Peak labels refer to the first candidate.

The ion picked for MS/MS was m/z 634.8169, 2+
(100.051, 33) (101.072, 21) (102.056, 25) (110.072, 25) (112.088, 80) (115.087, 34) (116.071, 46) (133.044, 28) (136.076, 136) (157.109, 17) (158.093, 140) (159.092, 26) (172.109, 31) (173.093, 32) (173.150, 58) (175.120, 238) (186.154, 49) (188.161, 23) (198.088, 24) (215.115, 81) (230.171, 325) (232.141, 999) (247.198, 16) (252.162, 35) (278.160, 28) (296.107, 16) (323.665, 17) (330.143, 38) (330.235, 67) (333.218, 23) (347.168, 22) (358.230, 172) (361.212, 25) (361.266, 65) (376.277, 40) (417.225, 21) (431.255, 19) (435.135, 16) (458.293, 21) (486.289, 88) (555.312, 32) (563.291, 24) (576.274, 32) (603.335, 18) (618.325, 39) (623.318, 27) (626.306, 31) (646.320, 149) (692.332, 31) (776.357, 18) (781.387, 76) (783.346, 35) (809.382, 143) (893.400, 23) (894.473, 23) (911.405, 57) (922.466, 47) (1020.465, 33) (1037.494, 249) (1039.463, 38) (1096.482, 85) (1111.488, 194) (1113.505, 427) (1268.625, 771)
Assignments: 175.120 y1 +R; 232.141 y2 +G; 347.168 y3 +D; 623.318 y5 +YI; 783.346 y6 +C(cam); 911.405 y7 +Q; 358.230 b1 +(tmt)-Q; 486.289 b2 +Q; 646.320 b3 +C(cam); 809.382 b4 +Y; 922.466 b5 +I; 1037.494 b6 +D; 157.109 y1-18; 158.093 y1-17; 215.115 y2-17; 330.143 y3-17; 893.400 y7-18; 1020.465 b6-17; 330.235 a1; 458.293 a2; 618.325 a3; 781.387 a4; 894.473 a5; 626.306 precursor-17^2+; 1268.625 precursor; 101.072 immonium Q; 112.088 immonium R-17; 133.044 immonium C(cam); 136.076 immonium Y; 230.171 cleaved tag
Sequences that fit: {"(tmt)-QQC(cam)YIDGR": "99%"}
Modified residues: a TMT 6/10/11-plex tag on the N-terminus and carbamidomethylation on C3 | Molecular formula: C50[13C]4H86N15[15N]O17S | Monoisotopic mass: 1267.6182 Da | Precursor error: +0.8 ppm | Explained intensity: 72% | Cleavages seen: 7 of 7 | Organism: Cupriavidus necator | Residues the ladder does not order: none

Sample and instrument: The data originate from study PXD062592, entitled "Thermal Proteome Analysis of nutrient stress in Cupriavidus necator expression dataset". The sample was taken from Cupriavidus necator H16. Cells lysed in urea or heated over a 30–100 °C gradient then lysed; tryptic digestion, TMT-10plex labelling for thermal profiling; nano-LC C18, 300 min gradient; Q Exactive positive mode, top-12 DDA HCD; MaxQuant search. For digestion, trypsin was used. Mass spectrometer used: Q Exactive. Where isotope peaks gave a fragment's charge, it was converted to its singly charged m/z.